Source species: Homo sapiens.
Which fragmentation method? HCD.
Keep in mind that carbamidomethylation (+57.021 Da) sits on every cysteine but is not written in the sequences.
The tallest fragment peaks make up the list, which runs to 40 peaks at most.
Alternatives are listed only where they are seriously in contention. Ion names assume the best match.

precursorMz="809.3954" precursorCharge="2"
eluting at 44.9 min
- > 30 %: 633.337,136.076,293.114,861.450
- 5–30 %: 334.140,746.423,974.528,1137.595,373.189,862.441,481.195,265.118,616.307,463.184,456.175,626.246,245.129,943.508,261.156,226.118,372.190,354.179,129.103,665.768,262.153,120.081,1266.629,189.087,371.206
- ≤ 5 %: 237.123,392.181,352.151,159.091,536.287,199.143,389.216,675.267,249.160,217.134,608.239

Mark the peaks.
261.156 y2 +NK, 389.216 y3 +Q, 536.287 y4 +F, 633.337 y5 +P, 746.423 y6 +I, 861.450 y7 +D, 974.528 y8 +I, 1137.595 y9 +Y, 1266.629 y10 +E, 189.087 b2 +ST, 352.151 b3 +Y, 481.195 b4 +E, 129.103 y1-H2O, 371.206 y3-H2O, 372.190 y3-NH3, 616.307 y5-NH3, 334.140 b3-H2O, 463.184 b4-H2O, 626.246 b5-H2O, 217.134 int PF-CO, 237.123 int TY-CO, 245.129 int PF, 265.118 int TY, 293.114 int YE, 373.189 int PFQ, 392.181 int YID, 456.175 int YEY, 120.081 Imm-F, 136.076 Imm-Y

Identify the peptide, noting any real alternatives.
STYEYIDIPFQNK
How sure: firm

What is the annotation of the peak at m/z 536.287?
The peak at m/z 536.287 belongs to y4, i.e. the last 4 residues (FQNK), charge 1+.

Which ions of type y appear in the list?
y2, y3, y4, y5, y6, y7, y8, y9 and y10.

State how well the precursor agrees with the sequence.
The calculated value is m/z 809.3934, and the resulting error is +2.5 ppm.

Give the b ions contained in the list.
b2, b3 and b4.